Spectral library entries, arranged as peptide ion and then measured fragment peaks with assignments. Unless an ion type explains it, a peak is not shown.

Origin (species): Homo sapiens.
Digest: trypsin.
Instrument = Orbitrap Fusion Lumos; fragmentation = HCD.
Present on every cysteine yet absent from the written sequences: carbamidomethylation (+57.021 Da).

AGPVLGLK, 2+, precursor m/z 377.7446
[84.081,3162] Imm-K-NH3
[86.097,10000] Imm-L/I
[129.066,602] b2
[129.102,4531] y1-H2O
[130.086,6069] y1-NH3
[147.113,5635] y1
[169.134,417] int. PV-CO
[197.129,2708] int. PV
[198.124,608] a3
[226.119,2666] b3
[260.197,621] y2
[297.192,2236] a4
[313.716,760] y6++
[317.219,1293] y3
[325.187,3757] b4
[367.234,428] int. GPVL
[369.232,2023] p-NH3++
[430.303,1440] y4
[438.271,2123] b5
[495.293,5947] b6
[529.372,484] y5
Posterior probability: 99%